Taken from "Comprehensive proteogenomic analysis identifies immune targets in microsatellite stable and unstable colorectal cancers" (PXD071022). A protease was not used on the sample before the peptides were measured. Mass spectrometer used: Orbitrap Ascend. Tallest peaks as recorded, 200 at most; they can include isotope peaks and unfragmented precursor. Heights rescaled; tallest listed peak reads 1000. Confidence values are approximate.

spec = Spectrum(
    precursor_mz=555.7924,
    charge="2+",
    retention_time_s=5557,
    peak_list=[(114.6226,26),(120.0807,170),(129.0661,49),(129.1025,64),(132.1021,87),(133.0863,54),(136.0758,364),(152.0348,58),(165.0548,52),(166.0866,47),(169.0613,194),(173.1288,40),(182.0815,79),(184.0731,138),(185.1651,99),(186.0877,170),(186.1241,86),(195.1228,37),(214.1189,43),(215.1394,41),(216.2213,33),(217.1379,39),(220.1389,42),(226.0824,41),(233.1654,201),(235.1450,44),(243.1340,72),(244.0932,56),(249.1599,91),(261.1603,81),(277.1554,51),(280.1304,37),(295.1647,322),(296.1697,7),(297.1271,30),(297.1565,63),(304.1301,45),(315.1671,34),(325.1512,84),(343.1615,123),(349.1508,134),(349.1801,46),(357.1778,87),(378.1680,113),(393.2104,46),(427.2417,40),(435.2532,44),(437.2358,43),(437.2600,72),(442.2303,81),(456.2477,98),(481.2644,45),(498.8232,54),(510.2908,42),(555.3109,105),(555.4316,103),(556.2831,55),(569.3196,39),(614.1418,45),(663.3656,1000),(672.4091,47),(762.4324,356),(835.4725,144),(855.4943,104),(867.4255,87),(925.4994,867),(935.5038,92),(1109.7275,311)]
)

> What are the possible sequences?
- GQYVPRIMF [almost certain]

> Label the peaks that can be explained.
120.0807 -> imm. F, 136.0758 -> imm. Y, 166.0866 -> y1, 169.0613 -> b2-17, 186.0877 -> b2, 297.1271 -> y2, 349.1508 -> b3, 663.3656 -> y5, 762.4324 -> y6, 925.4994 -> y7

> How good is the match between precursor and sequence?
By calculation the m/z is 555.7919, which means an error of +1.0 ppm.